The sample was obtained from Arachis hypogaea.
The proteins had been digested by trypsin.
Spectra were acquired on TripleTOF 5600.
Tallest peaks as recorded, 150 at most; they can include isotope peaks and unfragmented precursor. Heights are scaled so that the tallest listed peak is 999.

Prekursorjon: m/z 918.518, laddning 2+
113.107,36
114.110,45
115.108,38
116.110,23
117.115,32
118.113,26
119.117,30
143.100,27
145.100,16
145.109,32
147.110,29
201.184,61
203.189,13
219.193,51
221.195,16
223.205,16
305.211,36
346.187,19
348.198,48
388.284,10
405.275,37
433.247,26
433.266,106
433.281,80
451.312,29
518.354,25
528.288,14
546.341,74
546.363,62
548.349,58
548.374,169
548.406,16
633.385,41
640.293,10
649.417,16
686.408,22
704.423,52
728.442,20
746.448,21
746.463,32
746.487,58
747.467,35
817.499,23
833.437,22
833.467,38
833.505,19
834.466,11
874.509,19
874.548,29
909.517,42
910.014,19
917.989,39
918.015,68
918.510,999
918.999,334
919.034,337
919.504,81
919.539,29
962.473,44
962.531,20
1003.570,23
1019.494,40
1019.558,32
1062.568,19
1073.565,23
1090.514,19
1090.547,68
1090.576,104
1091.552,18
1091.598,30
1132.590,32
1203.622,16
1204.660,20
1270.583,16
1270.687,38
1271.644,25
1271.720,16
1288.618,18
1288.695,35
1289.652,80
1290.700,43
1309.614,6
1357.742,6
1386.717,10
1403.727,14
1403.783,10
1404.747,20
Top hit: (itraq8)-QISAEEGAPTPK(itraq8)
Est. probability: 99%
Modified residues: an iTRAQ 8-plex tag on the N-terminus and an iTRAQ 8-plex tag on K12 | Explained intensity: 28% | Cleavages seen: 10 of 11 | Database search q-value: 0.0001 | Stretches of unproven order: E6-G7
Explained peaks: 113.107 reporter ion; 114.110 reporter ion; 115.108 reporter ion; 116.110 reporter ion; 117.115 reporter ion; 118.113 reporter ion; 119.117 reporter ion; 305.211 whole tag; 405.275 a1; 433.266 b1; 451.312 y1; 518.354 a2; 546.363 b2; 548.374 y2; 633.385 b3; 649.417 y3; 686.408 b4-H2O; 704.423 b4; 746.463 y4; 817.499 y5; 833.467 b5; 834.466 b5 M+1; 909.517 precursor-H2O++; 910.014 precursor-H2O++ M+1; 1003.570 y7; 1062.568 a8; 1090.576 b8; 1132.590 y8; 1271.644 b10-NH3; 1290.700 y10; 1386.717 y11-NH3; 1403.783 y11